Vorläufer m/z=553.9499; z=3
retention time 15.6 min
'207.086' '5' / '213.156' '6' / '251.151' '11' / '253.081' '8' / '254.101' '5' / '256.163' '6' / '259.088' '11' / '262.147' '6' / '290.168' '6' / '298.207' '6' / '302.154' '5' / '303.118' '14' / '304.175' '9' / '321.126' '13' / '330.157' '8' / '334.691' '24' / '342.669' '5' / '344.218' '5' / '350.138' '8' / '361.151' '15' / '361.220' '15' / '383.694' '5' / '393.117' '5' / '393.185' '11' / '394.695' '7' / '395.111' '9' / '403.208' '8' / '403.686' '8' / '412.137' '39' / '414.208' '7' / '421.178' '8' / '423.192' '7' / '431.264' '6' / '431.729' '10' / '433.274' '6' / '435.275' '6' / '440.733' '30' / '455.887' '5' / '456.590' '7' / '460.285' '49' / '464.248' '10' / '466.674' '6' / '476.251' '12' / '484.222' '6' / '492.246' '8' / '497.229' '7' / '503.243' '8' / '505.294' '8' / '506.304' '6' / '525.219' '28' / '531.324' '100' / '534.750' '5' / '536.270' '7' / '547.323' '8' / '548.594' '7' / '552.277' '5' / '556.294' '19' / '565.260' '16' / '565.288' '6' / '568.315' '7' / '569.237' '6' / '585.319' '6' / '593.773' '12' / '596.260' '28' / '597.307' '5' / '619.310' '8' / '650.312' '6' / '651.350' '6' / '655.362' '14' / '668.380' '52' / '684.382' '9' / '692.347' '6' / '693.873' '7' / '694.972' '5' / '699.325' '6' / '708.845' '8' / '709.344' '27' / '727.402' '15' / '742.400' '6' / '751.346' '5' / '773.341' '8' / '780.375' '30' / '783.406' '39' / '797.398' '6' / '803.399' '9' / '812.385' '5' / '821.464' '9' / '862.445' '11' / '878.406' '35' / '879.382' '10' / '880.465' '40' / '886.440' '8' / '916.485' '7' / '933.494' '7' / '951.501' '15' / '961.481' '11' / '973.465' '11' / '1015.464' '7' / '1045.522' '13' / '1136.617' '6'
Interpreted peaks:
- y2, 262.147
- y3, 361.220
- y4, 460.285
- y5, 531.324
- y6, 668.380
- y6^2, 334.691
- y7, 783.406
- y8, 880.465
- y8^2, 440.733
- y9, 951.501
- y9^2, 476.251
- y11^2, 568.315
- b3, 412.137
- b4, 525.219
- b5, 596.260
- b6, 709.344
- b7, 780.375
- b10^2, 565.260
- b12^2, 650.312
- y6-NH3, 651.350
- y7-NH3^2, 383.694
- y8-H2O, 862.445
- y8-H2O^2, 431.729
- y9-H2O, 933.494
- y13-H2O^2, 684.382
- b3-NH3, 395.111
- a4, 497.229
- int(AIA), 256.163
- int(APN[Deamidated]H), 421.178
Candidate peptides:
- NC[Carbamidomethyl]HLAIAPN[Deamidated]HAVVSR, 0.99
Modified residues: carbamidomethylation on C2 and deamidation on N9
Elemental formula: C70H114N24O21S
Calculated mass: 1658.8311 Da
Precursor mass error: -1.9 ppm
Explained intensity: 52%
Backbone bonds with an ion: 11 of 14
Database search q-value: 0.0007
Protein: Lactotransferrin (Ltf, P08071)
Protein positions: 604-618
Protein's organism: Mus musculus
Observed mass: 1658.828 Da

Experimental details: The analysed material came from Mus musculus. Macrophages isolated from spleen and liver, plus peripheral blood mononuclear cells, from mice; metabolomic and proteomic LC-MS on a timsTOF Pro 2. Sample conditions: material: spleen macrophages; health: beta-thalassemia; genotype: Hbbth3/+ (heterozygous beta1/beta2 globin deletion). Digestion enzyme: trypsin. Which instrument? timsTOF Pro 2.